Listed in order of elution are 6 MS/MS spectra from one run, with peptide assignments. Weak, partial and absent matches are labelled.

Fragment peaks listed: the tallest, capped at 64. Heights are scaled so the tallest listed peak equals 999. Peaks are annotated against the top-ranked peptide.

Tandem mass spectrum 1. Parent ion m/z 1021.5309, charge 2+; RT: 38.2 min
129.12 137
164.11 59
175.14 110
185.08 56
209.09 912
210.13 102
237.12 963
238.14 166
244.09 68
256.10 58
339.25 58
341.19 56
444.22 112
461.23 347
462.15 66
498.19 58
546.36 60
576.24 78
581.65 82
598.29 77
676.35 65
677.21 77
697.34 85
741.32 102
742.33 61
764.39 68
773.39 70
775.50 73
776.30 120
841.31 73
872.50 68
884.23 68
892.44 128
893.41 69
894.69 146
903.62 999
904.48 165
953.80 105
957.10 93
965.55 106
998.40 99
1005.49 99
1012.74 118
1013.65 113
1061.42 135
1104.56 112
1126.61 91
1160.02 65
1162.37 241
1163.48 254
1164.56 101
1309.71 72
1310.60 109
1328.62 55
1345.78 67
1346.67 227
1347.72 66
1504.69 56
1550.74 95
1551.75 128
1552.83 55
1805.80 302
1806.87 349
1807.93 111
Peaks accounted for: y4 = 461.23, y5 +N(deam) = 576.24, y6 +T = 677.21, y8 +TN = 892.44, y9 +I = 1005.49, y10 +V = 1104.56, y13 +PYW = 1550.74, y13^2 = 776.30, y16 +PGT = 1805.80, y16^2 = 903.62, b2 +HV = 237.12, y1-18 = 129.12, y4-17 = 444.22, y7-18 = 773.39, a2 = 209.09, p-18^2 = 1012.74, y4 isotope = 462.15, y8 isotope = 893.41, y16 isotope = 1806.87
ID: HVPGTPYWVITNTN(deam)TGRK (prob. 80%) / HVPGTPYWVITN(deam)TNTGRK (prob. 5%)
Positional isomers that this scan does not fully resolve.
Observed mass: 2041.047 Da

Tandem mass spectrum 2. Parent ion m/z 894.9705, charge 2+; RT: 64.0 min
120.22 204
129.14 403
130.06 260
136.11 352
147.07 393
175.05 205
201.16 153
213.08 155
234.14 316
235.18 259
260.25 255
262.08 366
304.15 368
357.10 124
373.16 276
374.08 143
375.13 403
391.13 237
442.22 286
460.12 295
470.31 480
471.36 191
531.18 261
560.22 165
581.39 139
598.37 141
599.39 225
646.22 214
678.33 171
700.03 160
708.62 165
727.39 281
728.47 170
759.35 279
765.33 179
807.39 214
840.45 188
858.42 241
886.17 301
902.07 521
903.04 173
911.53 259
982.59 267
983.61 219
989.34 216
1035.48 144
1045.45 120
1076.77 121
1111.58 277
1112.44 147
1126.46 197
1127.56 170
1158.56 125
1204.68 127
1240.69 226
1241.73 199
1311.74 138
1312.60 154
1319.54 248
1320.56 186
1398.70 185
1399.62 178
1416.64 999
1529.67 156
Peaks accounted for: y1 +K = 147.07, y2 +I = 260.25, y4 +PI = 470.31, y5 +E = 599.39, y6 +K = 727.39, y7 +L = 840.45, y8 +A = 911.53, y9 +A = 982.59, y10 +E = 1111.58, y11 +E = 1240.69, y12 +A = 1311.74, y13 +S = 1398.70, b2 +(fo)-QF = 304.15, b3 +S = 391.13, b6 +SAE = 678.33, b7 +E = 807.39, b12 = 1319.54, b13 +P = 1416.64, b14 +I = 1529.67, b14^2 = 765.33, y5-18 = 581.39, b4-18 = 460.12, b5-18 = 531.18, b10-17 = 1045.45, a1 or y1-18 = 129.14, b3-18 or y3 = 373.16, p-18^2 = 886.17, y4 isotope = 471.36, y6 isotope = 728.47, y10 isotope = 1112.44, y11 isotope = 1241.73, b12 isotope = 1320.56
ID: (fo)-QFSSAEEAALKEPIIK (prob. 90%)
Mods: formylation on the N-terminus
Formula: C80H129N19O27
Protein: Methylcrotonoyl-CoA carboxylase beta chain, mitochondrial (Mccc2, Q3ULD5)
Location: 496-511
Observed mass: 1787.926 Da
Residues the ladder does not order: Q1-F2

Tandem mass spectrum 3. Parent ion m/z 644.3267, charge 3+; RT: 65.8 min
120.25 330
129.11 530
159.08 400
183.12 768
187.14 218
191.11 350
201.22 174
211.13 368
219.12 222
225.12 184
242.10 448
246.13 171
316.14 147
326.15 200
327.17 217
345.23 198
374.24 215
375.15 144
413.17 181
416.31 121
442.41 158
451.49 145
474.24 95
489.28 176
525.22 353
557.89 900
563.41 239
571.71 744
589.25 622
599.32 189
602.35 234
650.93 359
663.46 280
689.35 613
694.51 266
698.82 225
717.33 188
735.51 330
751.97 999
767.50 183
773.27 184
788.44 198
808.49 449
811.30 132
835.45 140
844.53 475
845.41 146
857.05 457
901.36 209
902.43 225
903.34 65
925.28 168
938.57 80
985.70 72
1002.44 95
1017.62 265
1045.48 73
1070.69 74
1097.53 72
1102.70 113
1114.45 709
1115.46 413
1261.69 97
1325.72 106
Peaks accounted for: y2 +AR = 246.13, y3 +K = 374.24, y4 +D = 489.28, y5 +L = 602.35, y6 +S = 689.35, y6^2 = 345.23, y7 +V = 788.44, y8 +N = 902.43, y9 +D = 1017.62, y10 +P = 1114.45, y10^2 = 557.89, y11^2 +W = 650.93, y12^2 +S = 694.51, y13^2 +N(deam) = 751.97, y14^2 +L = 808.49, y15^2 +P = 857.05, y15^3 = 571.71, b2 +FA = 219.12, b3 +P = 316.14, y10-17 = 1097.53, b2-18 = 201.22, b10-18^2 = 563.41, a2 = 191.11, imm. F = 120.25, imm. W = 159.08, y8 isotope = 903.34, y10 isotope = 1115.46
ID: FAPLN(deam)SWPDNVSLDKAR (prob. 90%)
Mods: deamidation on N5
Formula: C87H131N23O27
Observed mass: 1929.958 Da
Residues the ladder does not order: F1-A2, A16-R17

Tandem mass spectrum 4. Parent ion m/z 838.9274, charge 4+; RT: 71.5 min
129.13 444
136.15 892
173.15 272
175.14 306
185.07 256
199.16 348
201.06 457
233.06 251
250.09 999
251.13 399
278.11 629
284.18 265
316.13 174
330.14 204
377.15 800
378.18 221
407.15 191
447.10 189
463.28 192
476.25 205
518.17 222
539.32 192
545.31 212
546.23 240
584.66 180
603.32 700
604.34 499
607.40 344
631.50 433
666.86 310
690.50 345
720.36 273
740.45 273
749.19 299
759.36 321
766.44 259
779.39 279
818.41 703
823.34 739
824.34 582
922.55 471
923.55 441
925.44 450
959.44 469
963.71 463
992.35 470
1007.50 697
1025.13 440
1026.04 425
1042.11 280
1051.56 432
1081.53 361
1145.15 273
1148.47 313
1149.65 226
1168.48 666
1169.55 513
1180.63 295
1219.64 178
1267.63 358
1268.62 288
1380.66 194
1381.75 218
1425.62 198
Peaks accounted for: y5 = 604.34, y8 +YAS = 925.44, y8^2 = 463.28, y10 +GV = 1081.53, y11 +S = 1168.48, y12 +V = 1267.63, y13 +L = 1380.66, y14^2 +V = 740.45, y17^2 +PWY = 963.71, y26^3 = 992.35, y27^3 +V = 1025.13, b2 +NY = 278.11, b3 +V = 377.15, b12 = 1425.62, y1-18 = 129.13, y3-17 = 330.14, a2 = 250.09, y4 or b4 = 476.25, y25^3 or b25^3 = 959.44, imm. Y = 136.15, b3 isotope = 378.18, y11 isotope = 1169.55, y12 isotope = 1268.62
ID: NYVVYETTRNGQPWYVLVSGVYASKEEAK via the M+2 peak (prob. 85%)
Mods: none
Formula: C153H228N38O47
Observed mass: 3351.680 Da (M+2 peak)
Residues the ladder does not order: N1-Y2, V4-Q12, P13-Y15, G20-V21, Y22-S24, K25-K29

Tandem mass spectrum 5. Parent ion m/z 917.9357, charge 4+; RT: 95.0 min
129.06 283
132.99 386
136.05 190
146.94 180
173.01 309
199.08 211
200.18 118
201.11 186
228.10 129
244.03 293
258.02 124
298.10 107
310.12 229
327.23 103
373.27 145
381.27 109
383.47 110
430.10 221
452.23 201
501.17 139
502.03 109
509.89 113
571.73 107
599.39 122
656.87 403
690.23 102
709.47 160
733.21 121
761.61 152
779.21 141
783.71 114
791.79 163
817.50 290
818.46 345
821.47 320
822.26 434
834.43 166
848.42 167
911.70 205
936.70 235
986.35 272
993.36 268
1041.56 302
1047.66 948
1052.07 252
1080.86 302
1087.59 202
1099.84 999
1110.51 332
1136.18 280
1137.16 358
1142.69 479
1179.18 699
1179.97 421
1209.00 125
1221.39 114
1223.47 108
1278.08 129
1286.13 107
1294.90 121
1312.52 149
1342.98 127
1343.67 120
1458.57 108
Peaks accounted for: y1 +K = 146.94, y2 +Y = 310.12, y3 +A = 381.27, y4 +A = 452.23, y5 +F = 599.39, y11 = 1312.52, y11^2 = 656.87, y23^3 = 936.70, y26^3 +GLY = 1047.66, y28^3 +GV = 1099.84, y29^3 +E = 1142.69, b2 +N(deam)G = 173.01, b3 +A = 244.03, b4 +E = 373.27, b5 +G = 430.10, b10^2 = 509.89, b21^2 = 1179.18, b23^2 +PT = 1278.08, b24^2 +E = 1342.98, y1-18 = 129.06, a9 = 834.43, y18^2 or y27^3 = 1080.86, imm. Y = 136.05
ID: N(deam)GAEGVGLYRTEFLFMDRDALPTEEEQFAAYK (prob. 98%)
Mods: deamidation on N1
Formula: C164H242N40O54S
Observed mass: 3667.714 Da
Residues the ladder does not order: N1-G2, G7-Y9, T11-L21, P22-T23, E25-Q27

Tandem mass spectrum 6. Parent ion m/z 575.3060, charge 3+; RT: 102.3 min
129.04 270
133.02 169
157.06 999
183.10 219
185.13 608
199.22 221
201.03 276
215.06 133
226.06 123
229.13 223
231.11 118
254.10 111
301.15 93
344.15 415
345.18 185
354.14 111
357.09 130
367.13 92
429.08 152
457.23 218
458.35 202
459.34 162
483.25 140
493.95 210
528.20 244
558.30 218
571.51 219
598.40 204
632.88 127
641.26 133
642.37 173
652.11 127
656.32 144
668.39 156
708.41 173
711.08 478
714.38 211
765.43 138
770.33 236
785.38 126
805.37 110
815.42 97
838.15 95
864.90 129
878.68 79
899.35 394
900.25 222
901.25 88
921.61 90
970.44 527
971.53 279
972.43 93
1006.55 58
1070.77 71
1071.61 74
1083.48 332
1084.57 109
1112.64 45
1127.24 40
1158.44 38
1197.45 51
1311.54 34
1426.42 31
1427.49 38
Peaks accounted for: y5 = 483.25, y9 = 899.35, y10 +A = 970.44, y11 +L = 1083.48, y13 +DI = 1311.54, y13^2 = 656.32, y15^2 +IN(deam) = 770.33, b2 +AI = 185.13, b5 +IN(deam)D = 528.20, b6 +I = 641.26, y1-18 = 129.04, y2-17 = 201.03, a2 = 157.06, y9 isotope = 900.25, y10 isotope = 971.53, y11 isotope = 1084.57
ID: AIIN(deam)DILAGMLDAGHAK (prob. 98%)
Mods: deamidation on N4
Formula: C75H126N20O24S
Observed mass: 1722.896 Da
Residues the ladder does not order: A1-I2, I3-N4, G9-D12, A13-K17

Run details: Digestion: trypsin. The peptide ions were fragmented by HCD; the mass spectrometer was Orbitrap Fusion. Fragments were measured at unit resolution, so match them within 0.5 m/z.